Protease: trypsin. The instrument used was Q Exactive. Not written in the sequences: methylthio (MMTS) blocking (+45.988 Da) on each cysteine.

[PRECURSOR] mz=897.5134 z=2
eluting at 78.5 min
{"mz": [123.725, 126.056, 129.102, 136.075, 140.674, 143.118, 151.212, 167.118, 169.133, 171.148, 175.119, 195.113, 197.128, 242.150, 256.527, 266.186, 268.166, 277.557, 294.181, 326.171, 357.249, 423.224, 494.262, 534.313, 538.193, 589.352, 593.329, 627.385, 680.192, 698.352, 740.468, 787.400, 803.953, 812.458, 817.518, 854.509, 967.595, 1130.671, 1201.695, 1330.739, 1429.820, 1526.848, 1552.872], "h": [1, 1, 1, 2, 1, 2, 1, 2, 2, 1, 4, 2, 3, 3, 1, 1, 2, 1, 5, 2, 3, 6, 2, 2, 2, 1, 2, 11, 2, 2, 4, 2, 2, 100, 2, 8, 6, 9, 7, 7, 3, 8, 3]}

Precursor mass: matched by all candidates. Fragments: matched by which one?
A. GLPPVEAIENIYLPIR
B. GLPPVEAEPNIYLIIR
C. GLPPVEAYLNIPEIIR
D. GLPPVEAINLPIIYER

Choice C, GLPPVEAYLNIPEIIR.

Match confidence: 99%
Annotation: 136.075 imm Y, 143.118 a2, 167.118 int. PP-CO, 169.133 int. PV-CO, 175.119 y1, 195.113 int. PP, 197.128 int. PV, 268.166 b3, 294.181 int. PPV, 326.171 int. PVE, 423.224 int. PPVE, 494.262 int. PPVEA, 593.329 b6, 627.385 y5, 740.468 y6, 803.953 y14-NH3²⁺, 812.458 y14²⁺, 854.509 y7, 967.595 y8, 1130.671 y9, 1201.695 y10, 1330.739 y11, 1429.820 y12, 1526.848 y13